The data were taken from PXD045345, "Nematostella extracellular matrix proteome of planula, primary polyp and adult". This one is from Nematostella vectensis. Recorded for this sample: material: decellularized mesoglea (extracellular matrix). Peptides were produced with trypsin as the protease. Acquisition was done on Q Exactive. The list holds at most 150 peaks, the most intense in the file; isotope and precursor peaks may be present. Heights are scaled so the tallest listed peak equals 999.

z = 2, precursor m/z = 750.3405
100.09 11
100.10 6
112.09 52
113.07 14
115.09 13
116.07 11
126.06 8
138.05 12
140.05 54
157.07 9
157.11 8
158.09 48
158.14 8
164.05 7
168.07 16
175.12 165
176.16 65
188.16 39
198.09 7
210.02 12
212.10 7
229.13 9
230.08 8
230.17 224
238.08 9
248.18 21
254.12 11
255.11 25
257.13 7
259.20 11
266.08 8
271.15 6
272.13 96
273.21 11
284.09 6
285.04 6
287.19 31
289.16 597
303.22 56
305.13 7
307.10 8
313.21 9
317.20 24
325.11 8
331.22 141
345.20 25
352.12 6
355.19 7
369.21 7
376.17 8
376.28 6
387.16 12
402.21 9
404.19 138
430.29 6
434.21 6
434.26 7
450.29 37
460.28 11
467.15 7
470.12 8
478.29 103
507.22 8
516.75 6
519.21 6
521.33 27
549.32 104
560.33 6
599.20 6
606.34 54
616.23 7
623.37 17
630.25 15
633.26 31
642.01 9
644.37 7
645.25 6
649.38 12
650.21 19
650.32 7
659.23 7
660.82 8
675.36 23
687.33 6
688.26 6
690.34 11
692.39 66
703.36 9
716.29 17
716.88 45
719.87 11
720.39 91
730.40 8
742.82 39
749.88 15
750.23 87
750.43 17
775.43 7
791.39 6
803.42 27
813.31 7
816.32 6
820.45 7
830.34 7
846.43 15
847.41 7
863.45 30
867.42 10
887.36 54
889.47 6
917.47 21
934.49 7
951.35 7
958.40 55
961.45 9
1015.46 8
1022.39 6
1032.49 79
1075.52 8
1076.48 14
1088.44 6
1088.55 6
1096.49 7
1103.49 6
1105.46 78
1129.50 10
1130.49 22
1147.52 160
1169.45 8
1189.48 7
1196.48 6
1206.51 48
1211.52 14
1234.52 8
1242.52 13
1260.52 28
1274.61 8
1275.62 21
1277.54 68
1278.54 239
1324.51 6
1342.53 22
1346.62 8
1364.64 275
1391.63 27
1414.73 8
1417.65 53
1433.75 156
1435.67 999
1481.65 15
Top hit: [TMT6plex]-TFAGNM[Oxidation]NDDNR
ID confidence: confident, 99%
Alternative assignments: none found
Modified residues: a TMT 6/10/11-plex tag on the N-terminus and oxidation on M6; Chemical formula: C57[13C]4H95N18[15N]O23S; Mass error: -0.6 ppm; Matched intensity: 45%; Bond coverage: 10 of 10; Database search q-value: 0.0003; Precursor neutral mass: 1498.666 Da
Fragment ions: 289.16 y2+, 230.17 tag ion, 175.12 y1+, 1147.52 b9-CH4SO+, 331.22 b1+, 404.19 y3+, 549.32 b3+, 478.29 b2+, 272.13 y2-NH3+, 720.39 b5+, 1032.49 b8-CH4SO+, 1105.46 y10-CH4SO+, 692.39 a5+, 303.22 a1+, 958.40 y9-CH4SO+, 606.34 b4+, 887.36 y8-CH4SO+, 112.09 imm. R-NH3, 158.09 y1-NH3+, 450.29 a2+, 633.26 y5+, 803.42 b6-CH4SO+, 521.33 a3+, 917.47 b7-CH4SO+, 716.29 y6-CH4SO+, 1211.52 b9+, 387.16 y3-NH3+, 460.28 b2-H2O+, 867.42 b6+, 703.36 b5-NH3+, 157.11 y1-H2O+, 830.34 y7-CH4SO+, 616.23 y5-NH3+, 1096.49 b8+, 271.15 y2-H2O+, 519.21 y4+, 1022.39 y9+